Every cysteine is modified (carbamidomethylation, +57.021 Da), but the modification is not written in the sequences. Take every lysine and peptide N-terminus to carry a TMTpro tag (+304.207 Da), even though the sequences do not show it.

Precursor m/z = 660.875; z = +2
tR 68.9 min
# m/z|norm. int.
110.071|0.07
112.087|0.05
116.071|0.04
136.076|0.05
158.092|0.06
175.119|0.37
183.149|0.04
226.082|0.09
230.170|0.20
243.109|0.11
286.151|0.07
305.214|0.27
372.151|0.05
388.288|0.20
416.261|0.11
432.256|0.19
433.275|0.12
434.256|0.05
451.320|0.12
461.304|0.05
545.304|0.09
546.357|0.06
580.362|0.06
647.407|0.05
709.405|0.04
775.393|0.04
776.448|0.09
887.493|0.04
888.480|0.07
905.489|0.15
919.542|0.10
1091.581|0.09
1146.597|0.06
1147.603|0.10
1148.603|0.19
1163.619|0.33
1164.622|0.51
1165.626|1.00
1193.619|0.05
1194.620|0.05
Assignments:
| m/z | ion |
|---|---|
| 175.12 | y1 |
| 416.26 | y3 |
| 545.30 | y4 |
| 775.39 | y6 |
| 888.48 | y7 |
| 433.28 | b1 |
| 546.36 | b2 |
| 647.41 | b3 |
| 776.45 | b4 |
| 905.49 | b5 |
| 158.09 | y1-NH3 |
| 286.15 | y2-NH3 |
| 112.09 | imm(R-NH3) |
| 305.21 | whole tag |
Peptide matches:
1) QLTEEIQR (confidence 99%)
Chemical formula: C50[13C]7H98N14[15N]2O19; Explained intensity: 29%; Backbone bonds with an ion: 6 of 7; Protein: Legumain (LGMN, Q99538); Residues: 330-337; Protein's organism: Homo sapiens; Observed mass: 1319.735 Da

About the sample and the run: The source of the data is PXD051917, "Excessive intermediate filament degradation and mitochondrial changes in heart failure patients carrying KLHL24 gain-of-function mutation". The analysed material came from Homo sapiens. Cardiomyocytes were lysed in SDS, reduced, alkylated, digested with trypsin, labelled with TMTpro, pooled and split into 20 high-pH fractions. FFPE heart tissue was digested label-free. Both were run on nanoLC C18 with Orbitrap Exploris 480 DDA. The protease used was trypsin. Instrument used: Orbitrap Exploris 480. Fragmentation used: HCD.